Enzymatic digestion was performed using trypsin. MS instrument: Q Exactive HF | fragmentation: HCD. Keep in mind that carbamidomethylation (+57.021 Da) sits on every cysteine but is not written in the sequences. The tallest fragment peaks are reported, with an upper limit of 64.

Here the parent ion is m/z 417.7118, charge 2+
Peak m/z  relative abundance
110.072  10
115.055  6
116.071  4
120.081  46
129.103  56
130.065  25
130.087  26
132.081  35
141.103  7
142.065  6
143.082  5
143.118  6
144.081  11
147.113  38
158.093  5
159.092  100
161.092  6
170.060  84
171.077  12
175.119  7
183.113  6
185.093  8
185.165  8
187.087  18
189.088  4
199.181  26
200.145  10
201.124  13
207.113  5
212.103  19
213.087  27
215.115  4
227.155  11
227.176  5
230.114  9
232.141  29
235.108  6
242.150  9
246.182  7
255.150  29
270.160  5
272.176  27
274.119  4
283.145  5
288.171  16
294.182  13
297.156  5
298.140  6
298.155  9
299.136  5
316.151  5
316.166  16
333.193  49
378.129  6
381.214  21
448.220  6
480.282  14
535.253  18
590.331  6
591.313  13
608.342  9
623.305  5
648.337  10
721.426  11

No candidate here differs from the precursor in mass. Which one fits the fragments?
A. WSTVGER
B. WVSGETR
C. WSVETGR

WSVETGR, choice C. Matched b and y ions stand at 3 for A, 2 for B and 5 for C.

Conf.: near certain
Fragment matches: Imm-W at 159.09 | y(3) at 333.19 | y(2) at 232.14 | y(3)-17 at 316.17 | y(6) at 648.34 | y(1) at 175.12 | internal-SVE-18 at 298.14 | y(1)-17 at 158.09 | internal-SVE at 316.15 | b(2) at 274.12 | y(2)-17 at 215.12